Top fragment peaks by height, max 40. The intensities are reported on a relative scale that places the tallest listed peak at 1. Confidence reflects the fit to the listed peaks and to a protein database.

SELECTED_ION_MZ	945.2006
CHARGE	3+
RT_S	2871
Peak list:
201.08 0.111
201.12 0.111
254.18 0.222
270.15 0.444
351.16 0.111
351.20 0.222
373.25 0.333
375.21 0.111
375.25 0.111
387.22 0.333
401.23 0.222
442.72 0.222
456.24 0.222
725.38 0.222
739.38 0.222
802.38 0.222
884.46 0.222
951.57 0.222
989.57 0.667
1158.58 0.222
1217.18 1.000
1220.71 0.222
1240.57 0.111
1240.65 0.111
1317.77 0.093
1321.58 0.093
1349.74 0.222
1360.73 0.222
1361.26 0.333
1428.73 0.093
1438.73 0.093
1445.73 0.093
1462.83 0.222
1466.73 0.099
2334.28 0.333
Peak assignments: y12 = 1349.74 | y13 +L = 1462.83 | y18(2+) = 989.57 | y21 +DQI = 2334.28 | y22(2+) +V = 1217.18 | y25(2+) +SSI = 1360.73 | b2 +IS = 201.12 | b3-18 = 270.15 | b7-18 = 725.38 | b12-18 = 1240.65 | int. SSIV = 387.22
Proposed sequence: ISSIVDQISTLTLLETSSLVSELKTR (fairly confident, 90%)
PTMs: none
Intensity explained: 48%
Observed mass: 2832.580 Da
Order not fixed by the main ion series: S3-I4, D6-I8, S9-L13, E15-R26

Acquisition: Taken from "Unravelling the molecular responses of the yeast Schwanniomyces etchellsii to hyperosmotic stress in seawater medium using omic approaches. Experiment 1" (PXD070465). Conditions of this sample: organism: Schwanniomyces etchellsii; strain: CECT 11406; material: yeast cells. Digestion enzyme: trypsin. Tandem mass spectra were obtained on TripleTOF 6600+.